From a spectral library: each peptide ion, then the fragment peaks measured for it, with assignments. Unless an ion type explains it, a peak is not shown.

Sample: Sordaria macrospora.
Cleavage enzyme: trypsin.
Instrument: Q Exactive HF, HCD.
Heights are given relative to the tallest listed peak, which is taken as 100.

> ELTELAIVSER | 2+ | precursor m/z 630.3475
102.056/15 [a1],158.093/3 [y1-NH3],175.119/27 [y1],185.129/4 [int. LA],203.103/13 [int. TE-CO]
213.087/15 [int. TE-H2O],215.139/83 [a2],225.124/20 [b2-H2O],231.099/40 [int. TE],243.134/25 [b2]
284.197/4 [int. AIV],326.172/41 [b3-H2O],344.181/20 [b3],374.168/6 [y3-NH3],391.194/26 [y3]
455.214/24 [b4-H2O],473.229/15 [b4],490.263/50 [y4],568.299/6 [b5-H2O],603.348/55 [y5]
674.385/100 [y6],787.469/71 [y7],898.495/5 [y8-H2O],916.514/41 [y8],1017.556/55 [y9]
Conf.: almost certain

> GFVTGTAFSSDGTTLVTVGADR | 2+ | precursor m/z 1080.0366
175.119/23 [y1],177.101/18 [a2],205.098/34 [b2],418.203/69 [y4],517.264/17 [y5]
616.304/18 [b7-H2O],618.315/79 [y6],717.398/29 [y7],1089.598/57 [y11],1291.634/26 [y13]
1378.670/93 [y14],1525.727/100 [y15],1596.775/35 [y16],1597.767/39 [y16 M+1]
Conf.: almost certain

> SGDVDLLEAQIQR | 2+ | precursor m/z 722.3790
145.062/25 [b2],175.119/19 [y1],187.108/19 [int. DV-CO],215.103/9 [int. DV],229.119/7 [int. DL]
260.088/99 [b3],286.151/6 [y2-NH3],303.178/16 [y2],331.161/21 [a4],359.156/5 [b4]
399.232/5 [y3-NH3],416.263/8 [y3],456.174/14 [b5-H2O],474.182/19 [b5],544.320/16 [y4]
569.255/6 [b6-H2O],587.270/6 [b6],598.340/4 [y5-NH3],615.357/52 [y5],744.402/100 [y6]
857.485/80 [y7],970.575/33 [y8],1085.600/67 [y9]
Conf.: almost certain